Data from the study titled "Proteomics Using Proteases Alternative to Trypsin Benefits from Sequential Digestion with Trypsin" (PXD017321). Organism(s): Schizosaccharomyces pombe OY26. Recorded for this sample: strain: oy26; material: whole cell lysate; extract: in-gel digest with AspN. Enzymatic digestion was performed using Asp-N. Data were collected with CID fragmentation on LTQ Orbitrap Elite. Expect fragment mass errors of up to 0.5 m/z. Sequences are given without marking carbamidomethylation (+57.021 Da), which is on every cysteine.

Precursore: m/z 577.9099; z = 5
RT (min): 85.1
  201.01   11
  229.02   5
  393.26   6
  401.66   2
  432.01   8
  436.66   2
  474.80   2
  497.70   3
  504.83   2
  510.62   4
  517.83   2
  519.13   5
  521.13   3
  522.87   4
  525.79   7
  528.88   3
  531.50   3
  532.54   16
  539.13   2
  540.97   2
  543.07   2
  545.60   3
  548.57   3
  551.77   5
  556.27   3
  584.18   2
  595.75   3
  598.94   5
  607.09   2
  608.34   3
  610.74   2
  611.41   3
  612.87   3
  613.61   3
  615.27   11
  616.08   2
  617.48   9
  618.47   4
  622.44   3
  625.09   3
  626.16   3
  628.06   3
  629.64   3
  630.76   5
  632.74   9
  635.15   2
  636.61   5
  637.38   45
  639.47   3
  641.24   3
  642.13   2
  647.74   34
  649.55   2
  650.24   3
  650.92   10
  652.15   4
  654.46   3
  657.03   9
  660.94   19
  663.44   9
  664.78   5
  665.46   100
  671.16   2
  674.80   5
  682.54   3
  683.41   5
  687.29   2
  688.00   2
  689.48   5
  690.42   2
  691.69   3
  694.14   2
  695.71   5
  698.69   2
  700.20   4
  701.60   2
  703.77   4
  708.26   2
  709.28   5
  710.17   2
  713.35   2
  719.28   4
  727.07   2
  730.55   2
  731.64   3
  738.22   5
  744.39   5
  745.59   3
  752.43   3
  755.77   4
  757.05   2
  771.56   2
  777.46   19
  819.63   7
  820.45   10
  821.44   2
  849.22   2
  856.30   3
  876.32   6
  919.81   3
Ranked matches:
* DLLSKVNEHVLKSEPFTKTYYFAR - very high
Modified residues: none | Formula: C134H205N33O38 | Error: +0.3 ppm | Explained intensity: 18% | Bonds covered: 7 of 23 | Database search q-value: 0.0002 | Taxon: Schizosaccharomyces pombe | Neutral mass: 2884.513 Da | Residues the ladder does not order: D1-E8, V10-E14, P15-K18, F22-R24
Peak identities: 201.01 a2, 393.26 y3, 556.27 y4, 617.48 y15³⁺, 647.74 y10²⁺, 663.44 y16³⁺, 719.28 y5, 777.46 y19³⁺ or b20³⁺, 820.45 y6, 821.44 y6+i